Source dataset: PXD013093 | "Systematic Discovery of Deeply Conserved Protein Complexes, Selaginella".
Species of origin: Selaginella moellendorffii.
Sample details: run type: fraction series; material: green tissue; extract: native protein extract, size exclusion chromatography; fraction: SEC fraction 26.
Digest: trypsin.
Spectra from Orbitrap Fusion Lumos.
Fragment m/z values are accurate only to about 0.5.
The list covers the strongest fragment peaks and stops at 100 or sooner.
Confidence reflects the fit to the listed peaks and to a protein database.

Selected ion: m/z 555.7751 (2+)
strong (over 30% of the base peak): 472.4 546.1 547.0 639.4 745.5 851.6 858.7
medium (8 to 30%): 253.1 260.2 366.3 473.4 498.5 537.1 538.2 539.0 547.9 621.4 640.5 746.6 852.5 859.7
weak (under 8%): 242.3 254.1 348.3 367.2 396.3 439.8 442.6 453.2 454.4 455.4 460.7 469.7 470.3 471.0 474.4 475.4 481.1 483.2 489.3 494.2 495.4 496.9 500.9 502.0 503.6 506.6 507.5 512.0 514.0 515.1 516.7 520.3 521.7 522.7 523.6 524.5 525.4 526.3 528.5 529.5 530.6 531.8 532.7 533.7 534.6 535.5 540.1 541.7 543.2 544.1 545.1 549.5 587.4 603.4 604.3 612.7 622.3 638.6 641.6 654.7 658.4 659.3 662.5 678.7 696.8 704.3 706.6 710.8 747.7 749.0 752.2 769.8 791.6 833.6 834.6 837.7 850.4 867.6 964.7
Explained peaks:
260.2  y(2) +IK
472.4  y(4) +PD
658.4  y(6) +AD
745.5  y(7) +S
858.7  y(8) +L
498.5  y(9)^2+ +H
253.1  b(2) +DH
366.3  b(3) +L
453.2  b(4) +S
524.5  b(5) +A
639.4  b(6) +D
851.6  b(8) +PD
964.7  b(9) +I
348.3  b(3)-H2O
621.4  b(6)-H2O
833.6  b(8)-H2O
547.0  p-H2O^2+
367.2  b(3) iso1
473.4  y(4) iso1
525.4  b(5) iso1
622.3  b(6)-H2O iso1
640.5  b(6) iso1
659.3  y(6) iso1
746.6  y(7) iso1
852.5  b(8) iso1
859.7  y(8) iso1
Putative peptide: DHLSADPDIK
Confidence: firm, 99%
Other contenders: none close
PTMs: none
Formula: C47H75N13O18
Matched intensity: 68%
Measured neutral mass: 1109.536 Da